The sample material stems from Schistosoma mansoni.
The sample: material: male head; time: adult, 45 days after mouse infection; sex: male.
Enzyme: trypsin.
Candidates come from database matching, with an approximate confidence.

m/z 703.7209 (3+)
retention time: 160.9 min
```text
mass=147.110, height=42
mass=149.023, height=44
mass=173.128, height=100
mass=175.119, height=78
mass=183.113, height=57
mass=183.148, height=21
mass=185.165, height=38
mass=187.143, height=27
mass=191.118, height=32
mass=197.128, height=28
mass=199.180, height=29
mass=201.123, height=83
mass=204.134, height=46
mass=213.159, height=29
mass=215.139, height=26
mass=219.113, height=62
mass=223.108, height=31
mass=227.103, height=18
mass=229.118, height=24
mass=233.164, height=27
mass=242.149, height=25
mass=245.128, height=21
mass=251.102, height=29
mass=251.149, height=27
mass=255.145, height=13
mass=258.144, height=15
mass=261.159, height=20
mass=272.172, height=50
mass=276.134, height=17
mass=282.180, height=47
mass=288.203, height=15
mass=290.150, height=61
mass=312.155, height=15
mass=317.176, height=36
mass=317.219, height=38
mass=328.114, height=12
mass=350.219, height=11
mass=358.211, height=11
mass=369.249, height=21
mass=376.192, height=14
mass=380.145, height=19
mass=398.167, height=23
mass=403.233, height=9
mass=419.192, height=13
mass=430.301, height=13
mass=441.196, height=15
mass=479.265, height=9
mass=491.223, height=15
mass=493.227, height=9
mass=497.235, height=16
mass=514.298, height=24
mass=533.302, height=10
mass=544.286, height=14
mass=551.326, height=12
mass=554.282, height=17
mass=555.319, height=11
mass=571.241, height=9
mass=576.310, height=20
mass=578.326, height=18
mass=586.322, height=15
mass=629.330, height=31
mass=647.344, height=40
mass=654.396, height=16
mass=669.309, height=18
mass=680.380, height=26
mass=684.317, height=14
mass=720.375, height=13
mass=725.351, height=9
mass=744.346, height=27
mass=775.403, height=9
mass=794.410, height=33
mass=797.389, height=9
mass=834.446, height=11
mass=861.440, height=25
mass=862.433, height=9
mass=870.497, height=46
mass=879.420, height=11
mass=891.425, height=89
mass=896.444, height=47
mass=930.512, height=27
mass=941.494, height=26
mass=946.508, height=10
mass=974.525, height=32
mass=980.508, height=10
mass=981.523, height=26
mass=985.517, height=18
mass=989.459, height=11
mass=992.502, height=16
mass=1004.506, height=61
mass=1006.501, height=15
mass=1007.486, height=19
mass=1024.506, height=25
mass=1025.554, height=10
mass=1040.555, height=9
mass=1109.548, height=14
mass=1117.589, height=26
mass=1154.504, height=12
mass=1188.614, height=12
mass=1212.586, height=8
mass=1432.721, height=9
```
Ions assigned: [(173.13, "a2"), (201.12, "b2"), (183.11, "b2-H2O"), (282.18, "b3-H2O"), (870.50, "y8"), (204.13, "y2"), (317.22, "y3"), (985.52, "y9"), (430.30, "y4"), (946.51, "y17-NH3²⁺"), (775.40, "y14²⁺")]
Call: VTVIFSTTFKDPDDLLIGK (prob. 0.90)
Calculated mass: 2108.1405 Da
Share of listed intensity explained: 19%
Bond coverage: 7 of 18
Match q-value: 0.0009
Protein match: Arp2/3 complex 34 kDa subunit (G4VMP1)
Residues: 163-181
Neutral mass: 2108.141 Da
Residues the ladder does not order: V1-T2, V3-F5, S6-K10, P12-L15, G18-K19